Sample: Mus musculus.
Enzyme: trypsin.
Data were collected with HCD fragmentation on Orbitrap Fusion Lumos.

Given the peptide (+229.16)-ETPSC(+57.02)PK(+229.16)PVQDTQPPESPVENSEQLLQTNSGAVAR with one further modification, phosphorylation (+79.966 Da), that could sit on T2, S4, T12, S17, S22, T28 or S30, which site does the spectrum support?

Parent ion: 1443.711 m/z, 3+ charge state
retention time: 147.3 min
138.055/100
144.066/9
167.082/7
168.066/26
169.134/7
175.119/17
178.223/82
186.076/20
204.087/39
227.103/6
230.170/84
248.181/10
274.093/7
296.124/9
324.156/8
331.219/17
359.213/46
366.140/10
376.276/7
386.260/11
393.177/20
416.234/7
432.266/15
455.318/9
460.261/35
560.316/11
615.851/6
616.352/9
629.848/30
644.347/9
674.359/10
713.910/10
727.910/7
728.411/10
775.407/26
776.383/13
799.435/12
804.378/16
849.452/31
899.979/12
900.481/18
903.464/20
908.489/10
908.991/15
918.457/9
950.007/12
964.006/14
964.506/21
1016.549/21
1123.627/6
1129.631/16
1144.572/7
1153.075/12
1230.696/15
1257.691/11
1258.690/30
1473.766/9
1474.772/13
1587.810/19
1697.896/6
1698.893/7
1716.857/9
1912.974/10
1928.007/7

It sits on S17: (+229.16)-ETPSC(+57.02)PK(+229.16)PVQDTQPPES(+79.97)PVENSEQLLQTNSGAVAR. The ions b12++ at 899.979 and b13++ at 964.006 fit S17 and not T12. The signal assigned to y14 at 1473.766, y15 at 1587.810 and y18 at 1912.974 is compatible with S17 and not with S22. Judged by y8 at 775.407, y9 at 903.464 and y10 at 1016.549, the fit is to S17 and not to T28.

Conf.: 0.99
Explained peaks: {"y1": 175.119, "internal PE": 227.103, "intact tag": 230.170, "internal PPE": 324.156, "a1": 331.219, "b1": 359.213, "a2": 432.266, "internal PK(+229.16)": 455.318, "b2": 460.261, "y6": 560.316, "a4": 616.352, "b7++": 629.848, "b4": 644.347, "y7": 674.359, "b9++": 727.910, "b9++ isotope": 728.411, "y8": 775.407, "a5": 776.383, "internal PSC(+57.02)PK(+229.16)": 799.435, "b5": 804.378, "b11++": 849.452, "b12++": 899.979, "b12++ isotope": 900.481, "y9": 903.464, "b13++": 964.006, "b13++ isotope": 964.506, "y10": 1016.549, "y11": 1129.631, "y22-H3PO4++": 1153.075, "a7": 1230.696, "y12": 1257.691, "b7": 1258.690, "y14": 1473.766, "y14 isotope": 1474.772, "y15": 1587.810, "b11": 1697.896, "b11 isotope": 1698.893, "y16": 1716.857, "y18": 1912.974}